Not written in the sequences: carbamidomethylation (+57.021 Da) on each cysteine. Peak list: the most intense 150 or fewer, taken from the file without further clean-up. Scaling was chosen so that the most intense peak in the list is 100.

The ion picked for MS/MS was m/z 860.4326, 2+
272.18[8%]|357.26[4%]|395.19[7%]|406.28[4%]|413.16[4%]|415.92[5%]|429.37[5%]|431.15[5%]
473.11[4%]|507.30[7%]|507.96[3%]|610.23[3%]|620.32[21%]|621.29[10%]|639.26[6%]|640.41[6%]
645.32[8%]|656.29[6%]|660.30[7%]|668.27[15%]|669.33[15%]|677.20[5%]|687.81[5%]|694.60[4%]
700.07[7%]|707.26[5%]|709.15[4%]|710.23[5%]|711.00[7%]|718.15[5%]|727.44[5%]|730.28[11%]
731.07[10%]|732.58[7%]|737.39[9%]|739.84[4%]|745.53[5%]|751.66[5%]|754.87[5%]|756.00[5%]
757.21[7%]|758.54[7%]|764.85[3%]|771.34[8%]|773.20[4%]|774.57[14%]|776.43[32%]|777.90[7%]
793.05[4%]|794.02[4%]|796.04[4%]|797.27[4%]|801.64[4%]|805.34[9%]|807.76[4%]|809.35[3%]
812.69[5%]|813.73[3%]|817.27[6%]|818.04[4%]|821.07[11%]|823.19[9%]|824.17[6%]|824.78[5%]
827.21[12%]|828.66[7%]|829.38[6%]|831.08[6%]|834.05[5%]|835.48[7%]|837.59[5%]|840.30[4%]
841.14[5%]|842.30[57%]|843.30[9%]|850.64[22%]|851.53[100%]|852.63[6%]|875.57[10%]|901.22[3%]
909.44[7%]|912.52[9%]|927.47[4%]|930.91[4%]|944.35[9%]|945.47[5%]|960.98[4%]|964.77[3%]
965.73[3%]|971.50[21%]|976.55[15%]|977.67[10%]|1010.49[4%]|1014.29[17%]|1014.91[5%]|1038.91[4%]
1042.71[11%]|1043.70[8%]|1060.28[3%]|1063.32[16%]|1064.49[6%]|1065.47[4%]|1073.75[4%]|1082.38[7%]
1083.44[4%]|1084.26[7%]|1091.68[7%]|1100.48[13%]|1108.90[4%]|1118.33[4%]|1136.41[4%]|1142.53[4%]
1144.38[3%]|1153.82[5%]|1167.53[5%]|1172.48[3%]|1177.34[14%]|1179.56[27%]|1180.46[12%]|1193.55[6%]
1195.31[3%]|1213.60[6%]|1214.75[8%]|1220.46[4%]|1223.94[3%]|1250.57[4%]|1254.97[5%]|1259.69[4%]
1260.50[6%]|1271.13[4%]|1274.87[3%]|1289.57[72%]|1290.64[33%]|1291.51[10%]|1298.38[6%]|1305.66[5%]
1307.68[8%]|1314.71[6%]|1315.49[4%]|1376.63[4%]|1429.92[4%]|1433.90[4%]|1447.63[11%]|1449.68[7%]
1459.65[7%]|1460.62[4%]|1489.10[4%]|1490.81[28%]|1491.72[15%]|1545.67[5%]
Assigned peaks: y4 (406.28), y5 (507.30), y6 (620.32), y8 (776.43), y9 (875.57), y10 (976.55), y13 (1289.57), y15 (1490.81), b4 (431.15), b9 (944.35), b11 (1100.48), b12 (1213.60), b13 (1314.71), b4-H2O (413.16), b6-H2O (639.26), b9-NH3 (927.47), parent-H2O++ (851.53), y6 iso1 (621.29), b9 iso1 (945.47), y10 iso1 (977.67), y13 iso1 (1290.64), y15 iso1 (1491.72)
Call: TQSNPESTVGVLTMAGK
Confidence: 0.99
Chemical formula: C71H122N20O27S | Mass error: -0.1 ppm | Explained intensity: 32% | Bond coverage: 8 of 16 | Source protein: 26S proteasome non-ATPase regulatory subunit 4 homolog (KP509_22G050400, A0A8T2S508) | Position in protein: 41-57 | Protein's organism: Ceratopteris richardii

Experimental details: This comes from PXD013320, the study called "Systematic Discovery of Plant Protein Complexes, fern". Derived from Ceratopteris richardii. Sample conditions: run type: fraction series; material: frond extract; extract: native extract, size exclusion chromatography. The protease used was trypsin. Measurements were performed with Orbitrap Fusion as the instrument. Fragment m/z values are accurate only to about 0.5.